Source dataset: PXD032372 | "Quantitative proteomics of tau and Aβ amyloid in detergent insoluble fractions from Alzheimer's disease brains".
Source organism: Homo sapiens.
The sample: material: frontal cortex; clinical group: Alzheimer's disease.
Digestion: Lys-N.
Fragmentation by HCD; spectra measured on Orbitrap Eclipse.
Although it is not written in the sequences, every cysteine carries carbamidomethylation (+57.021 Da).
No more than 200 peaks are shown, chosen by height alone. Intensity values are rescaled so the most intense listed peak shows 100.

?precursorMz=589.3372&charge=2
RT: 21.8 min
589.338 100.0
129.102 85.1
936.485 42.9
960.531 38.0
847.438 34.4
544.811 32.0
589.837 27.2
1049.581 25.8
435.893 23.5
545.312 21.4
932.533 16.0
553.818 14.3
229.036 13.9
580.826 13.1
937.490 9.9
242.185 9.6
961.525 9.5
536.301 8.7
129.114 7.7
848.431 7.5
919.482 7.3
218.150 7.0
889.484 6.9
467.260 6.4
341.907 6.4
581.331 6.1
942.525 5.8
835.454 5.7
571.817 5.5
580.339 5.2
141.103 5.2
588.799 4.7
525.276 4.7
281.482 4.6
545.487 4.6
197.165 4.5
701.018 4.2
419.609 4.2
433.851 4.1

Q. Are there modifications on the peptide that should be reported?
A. No, none to report.

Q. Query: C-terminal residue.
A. Alanine, i.e. A.

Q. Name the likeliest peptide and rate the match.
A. {"KLTFRENAKA": "confident"}

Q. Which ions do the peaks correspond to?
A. 129.114 -> Imm-R | 218.150 -> y2 | 242.185 -> b2 | 536.301 -> b9-17^2+ | 544.811 -> b9^2+ | 545.312 -> b9^2+ isotope | 580.339 -> parent-18^2+ | 580.826 -> parent-17^2+ | 581.331 -> parent-17^2+ isotope | 589.338 -> parent^2+ | 589.837 -> parent^2+ isotope | 835.454 -> y7 | 889.484 -> b7 | 932.533 -> a8 | 936.485 -> y8 | 937.490 -> y8 isotope | 942.525 -> b8-18 | 960.531 -> b8 | 1049.581 -> y9

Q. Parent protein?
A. Microtubule-associated protein tau (MAPT, P10636), residues 692 to 701.